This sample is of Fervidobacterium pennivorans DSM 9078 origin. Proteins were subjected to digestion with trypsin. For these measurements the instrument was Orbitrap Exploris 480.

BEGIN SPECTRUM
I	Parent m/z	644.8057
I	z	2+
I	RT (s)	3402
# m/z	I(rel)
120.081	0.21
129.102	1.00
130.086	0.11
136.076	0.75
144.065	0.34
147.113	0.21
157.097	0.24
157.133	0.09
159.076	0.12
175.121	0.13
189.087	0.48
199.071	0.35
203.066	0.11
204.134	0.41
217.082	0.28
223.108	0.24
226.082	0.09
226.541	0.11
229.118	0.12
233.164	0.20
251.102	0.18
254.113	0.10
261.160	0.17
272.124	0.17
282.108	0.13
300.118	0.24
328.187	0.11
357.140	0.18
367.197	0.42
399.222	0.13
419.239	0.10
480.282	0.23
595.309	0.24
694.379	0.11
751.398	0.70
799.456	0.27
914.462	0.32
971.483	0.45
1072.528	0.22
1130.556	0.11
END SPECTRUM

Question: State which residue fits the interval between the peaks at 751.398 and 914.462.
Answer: Gap of 163.064 observed, consistent with residue mass 163.063 for tyrosine (Y).

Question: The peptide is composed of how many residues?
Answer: The peptide is 12 residues long.

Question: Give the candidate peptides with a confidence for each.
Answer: DTTGYGVDLYGK, probability 0.99

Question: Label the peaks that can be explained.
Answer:
- 129.102: y1-18
- 130.086: y1-17
- 136.076: imm. Y
- 147.113: y1
- 157.097: int. GV
- 159.076: int. TG
- 189.087: a2
- 199.071: b2-18
- 204.134: y2
- 217.082: b2
- 229.118: int. DL
- 272.124: int. GVD
- 300.118: b3-18
- 328.187: int. VDL
- 357.140: b4-18
- 367.197: y3
- 480.282: y4
- 595.309: y5
- 694.379: y6
- 751.398: y7
- 914.462: y8
- 971.483: y9
- 1072.528: y10

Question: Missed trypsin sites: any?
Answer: Missed sites: 0.

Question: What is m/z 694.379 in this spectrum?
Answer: The peak at m/z 694.379 is assigned to y6, which represents the last 6 residues (VDLYGK), charge 1+.